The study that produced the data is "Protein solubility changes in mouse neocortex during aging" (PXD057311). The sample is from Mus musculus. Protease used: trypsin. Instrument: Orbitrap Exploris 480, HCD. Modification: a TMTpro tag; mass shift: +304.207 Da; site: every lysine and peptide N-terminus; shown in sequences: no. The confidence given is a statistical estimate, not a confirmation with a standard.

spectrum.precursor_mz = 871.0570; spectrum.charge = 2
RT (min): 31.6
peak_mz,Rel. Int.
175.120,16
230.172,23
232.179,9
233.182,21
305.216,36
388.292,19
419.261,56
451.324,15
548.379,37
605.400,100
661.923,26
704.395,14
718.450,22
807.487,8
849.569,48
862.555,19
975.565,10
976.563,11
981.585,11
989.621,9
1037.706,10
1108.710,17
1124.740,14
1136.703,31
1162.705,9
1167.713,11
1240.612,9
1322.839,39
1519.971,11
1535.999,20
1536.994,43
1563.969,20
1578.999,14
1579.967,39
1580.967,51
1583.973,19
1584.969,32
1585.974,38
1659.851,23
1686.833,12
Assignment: NPTSKPGK, strong, 90%
Modified residues: only the fixed ones; Share of listed intensity explained: 39%; Backbone bonds with an ion: 5 of 7; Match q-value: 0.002; Protein's organism: Mus musculus
Peak assignments: 305.216 [intact tag], 419.261 [b1], 451.324 [y1], 605.400 [y3], 661.923 [y7^2+], 704.395 [b4], 718.450 [internal PTSK], 1037.706 [y4], 1108.710 [a5], 1124.740 [y5], 1136.703 [b5], 1322.839 [y7]